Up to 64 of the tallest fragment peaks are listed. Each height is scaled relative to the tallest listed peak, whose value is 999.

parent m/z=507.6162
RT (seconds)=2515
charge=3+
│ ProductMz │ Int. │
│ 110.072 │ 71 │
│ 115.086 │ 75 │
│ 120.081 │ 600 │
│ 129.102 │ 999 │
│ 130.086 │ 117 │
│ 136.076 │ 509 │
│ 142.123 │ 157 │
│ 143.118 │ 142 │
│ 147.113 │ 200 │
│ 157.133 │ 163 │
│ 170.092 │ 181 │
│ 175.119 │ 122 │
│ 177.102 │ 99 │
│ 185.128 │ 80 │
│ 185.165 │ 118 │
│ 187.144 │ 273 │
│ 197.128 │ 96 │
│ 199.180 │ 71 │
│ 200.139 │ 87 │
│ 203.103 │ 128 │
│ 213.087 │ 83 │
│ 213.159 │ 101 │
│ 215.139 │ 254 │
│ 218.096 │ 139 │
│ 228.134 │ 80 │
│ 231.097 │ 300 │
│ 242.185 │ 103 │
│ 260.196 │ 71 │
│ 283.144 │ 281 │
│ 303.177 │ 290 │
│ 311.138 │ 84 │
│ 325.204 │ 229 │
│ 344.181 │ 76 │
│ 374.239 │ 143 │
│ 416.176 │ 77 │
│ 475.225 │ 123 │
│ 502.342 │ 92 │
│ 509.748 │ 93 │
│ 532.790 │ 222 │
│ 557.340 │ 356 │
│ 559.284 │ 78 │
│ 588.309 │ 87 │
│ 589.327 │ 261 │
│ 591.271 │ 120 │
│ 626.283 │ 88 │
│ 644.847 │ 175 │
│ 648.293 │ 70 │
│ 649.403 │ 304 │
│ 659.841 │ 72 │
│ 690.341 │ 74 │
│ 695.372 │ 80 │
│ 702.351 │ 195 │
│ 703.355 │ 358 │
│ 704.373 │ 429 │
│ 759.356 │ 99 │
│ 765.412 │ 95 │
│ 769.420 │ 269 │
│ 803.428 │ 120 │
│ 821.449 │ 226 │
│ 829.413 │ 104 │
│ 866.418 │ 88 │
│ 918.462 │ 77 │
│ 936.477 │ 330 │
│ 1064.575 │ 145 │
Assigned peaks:
ion	m/z
y1 +K	147.113
y2 +L	260.196
y3 +N	374.239
y5 +FK	649.403
y5++	325.204
y7 +GD	821.449
y8 +D	936.477
y9 +K	1064.575
y9++	532.790
y10++ +I	589.327
y12++ +TE	704.373
b2 +IT	215.139
b3 +E	344.181
y1-H2O	129.102
y1-NH3	130.086
y2-H2O	242.185
y8-H2O	918.462
y11-H2O++	644.847
y12-H2O++	695.372
b2-H2O	197.128
a2	187.144
int. KDGD	416.176
Imm-F	120.081
Sequences that fit:
1) ITEIKDGDFKNLK (confidence 99%)
Monoisotopic mass: 1519.8246 Da
Error: +1.4 ppm
Share of listed intensity explained: 48%
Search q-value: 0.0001
From protein: Decorin (DCN, P07585)
Protein's organism: Homo sapiens
Order not fixed by the main ion series: G7-D8, F9-K10

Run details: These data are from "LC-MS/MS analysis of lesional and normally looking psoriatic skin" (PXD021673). The origin of the sample is Homo sapiens. Recorded for this sample: material: healthy skin; clinical group: healthy volunteer. The proteins underwent trypsin digestion. The instrument was Q Exactive, and the fragmentation method was HCD.